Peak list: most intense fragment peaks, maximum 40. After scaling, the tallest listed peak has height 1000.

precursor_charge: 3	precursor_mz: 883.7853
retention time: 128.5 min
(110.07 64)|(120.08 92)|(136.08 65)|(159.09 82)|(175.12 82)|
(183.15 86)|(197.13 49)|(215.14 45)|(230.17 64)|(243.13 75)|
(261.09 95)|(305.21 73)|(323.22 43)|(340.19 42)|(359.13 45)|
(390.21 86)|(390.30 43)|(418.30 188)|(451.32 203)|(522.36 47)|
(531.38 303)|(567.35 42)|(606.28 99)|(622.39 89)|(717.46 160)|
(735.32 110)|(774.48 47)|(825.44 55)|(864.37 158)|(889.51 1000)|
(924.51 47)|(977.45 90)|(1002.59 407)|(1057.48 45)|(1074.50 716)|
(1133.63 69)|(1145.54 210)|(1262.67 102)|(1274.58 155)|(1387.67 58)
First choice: (tmtpro)-LLWGDIMELEAPLEESESQR
Match probability: 99%
Lower-ranked matches: none in contention
Modified residues: a TMTpro tag on the N-terminus
Formula: C110[13C]7H186N26[15N]2O39S
Theoretical neutral mass: 2648.3328 Da
Bond coverage: 17 of 19
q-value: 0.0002
Protein: ATP-dependent RNA helicase DDX50 (Ddx50, Q99MJ9)
Position in protein: 5-24
Organism: Mus musculus
Precursor neutral mass: 2648.334 Da
Residues the ladder does not order: S16-E17, S18-Q19
Labelled peaks: 175.12 y1, 390.21 y3, 606.28 y5, 735.32 y6, 864.37 y7, 977.45 y8, 1074.50 y9, 1145.54 y10, 1274.58 y11, 1387.67 y12, 418.30 b1, 531.38 b2, 717.46 b3, 774.48 b4, 889.51 b5, 1002.59 b6, 1133.63 b7, 1262.67 b8, 1057.48 y9-17, 390.30 a1, 215.14 internal EL-28, 243.13 internal EL, 261.09 internal ME, 340.19 internal PLE, 359.13 internal WGD, 159.09 W immonium, 305.21 whole tag

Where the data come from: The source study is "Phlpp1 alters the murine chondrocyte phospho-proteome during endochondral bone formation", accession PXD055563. Organism: Mus musculus. Sample details: material: chondrocytes; extract: total protein (unenriched); fraction: 03. Digestion was done with trypsin. Instrument for these spectra: Orbitrap Fusion Lumos.